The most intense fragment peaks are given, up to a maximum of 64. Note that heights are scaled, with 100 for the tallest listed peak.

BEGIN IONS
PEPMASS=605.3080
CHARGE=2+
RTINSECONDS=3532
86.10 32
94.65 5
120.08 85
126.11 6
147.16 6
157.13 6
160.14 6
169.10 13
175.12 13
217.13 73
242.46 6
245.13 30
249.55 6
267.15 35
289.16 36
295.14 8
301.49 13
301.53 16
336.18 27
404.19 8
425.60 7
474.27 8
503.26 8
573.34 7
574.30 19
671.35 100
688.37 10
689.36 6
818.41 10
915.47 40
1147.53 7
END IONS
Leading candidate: FFPFPAVDGGR
Assignment confidence: 99%
Close rivals: none in contention
Chemical formula: C59H80N14O14
Monoisotopic mass: 1208.5978 Da
Share of listed intensity explained: 77%
Peaks accounted for: 175.12 y1, 289.16 y3, 404.19 y4, 503.26 y5, 574.30 y6, 671.35 y7, 336.18 y7++, 818.41 y8, 915.47 y9, 295.14 b2, 267.15 a2, 169.10 internal-PA, 217.13 internal-FP-CO, 245.13 internal-FP, 120.08 imm F

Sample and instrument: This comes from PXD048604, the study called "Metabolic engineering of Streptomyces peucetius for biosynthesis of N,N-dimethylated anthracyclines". The sample is from Streptomyces peucetius subsp. caesius. enzyme=trypsin. Instrument used: Q Exactive HF. Fragmentation used: HCD.